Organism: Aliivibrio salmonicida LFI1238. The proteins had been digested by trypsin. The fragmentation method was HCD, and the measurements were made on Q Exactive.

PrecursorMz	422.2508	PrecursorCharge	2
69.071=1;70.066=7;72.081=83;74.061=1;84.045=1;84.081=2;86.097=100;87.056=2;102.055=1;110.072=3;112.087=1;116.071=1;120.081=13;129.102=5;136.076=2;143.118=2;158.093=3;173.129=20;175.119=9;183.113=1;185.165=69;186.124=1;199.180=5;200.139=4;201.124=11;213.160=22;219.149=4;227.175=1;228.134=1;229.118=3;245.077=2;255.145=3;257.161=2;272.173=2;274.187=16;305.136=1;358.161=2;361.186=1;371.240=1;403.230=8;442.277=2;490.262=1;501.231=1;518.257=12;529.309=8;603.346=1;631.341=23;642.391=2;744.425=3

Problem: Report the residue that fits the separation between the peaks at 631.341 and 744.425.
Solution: The difference is 113.084, which corresponds to leucine or isoleucine (L/I), residue mass 113.084.

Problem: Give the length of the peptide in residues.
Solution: Residue count: 7.

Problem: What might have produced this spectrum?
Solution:
* VLLDEVR [very strong, 99%]

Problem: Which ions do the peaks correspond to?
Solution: {"175.12": "y1+", "274.19": "y2+", "403.23": "y3+", "518.26": "y4+", "631.34": "y5+", "744.43": "y6+", "213.16": "b2+", "158.09": "y1-NH3+", "257.16": "y2-NH3+", "501.23": "y4-NH3+", "185.17": "a2+", "199.18": "int(LL-CO)", "201.12": "int(LD-CO)", "227.18": "int(LL)", "229.12": "int(LD)", "245.08": "int(DE)", "358.16": "int(LDE)", "72.08": "V immonium", "84.05": "E-H2O immonium", "86.10": "L/I immonium", "102.06": "E immonium", "112.09": "R-NH3 immonium"}

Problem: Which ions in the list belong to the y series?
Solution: y1, y2, y3, y4, y5 and y6.

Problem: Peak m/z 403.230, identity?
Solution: The annotation at m/z 403.230 is y3+, which stands for the last 3 residues (EVR), charge 1+.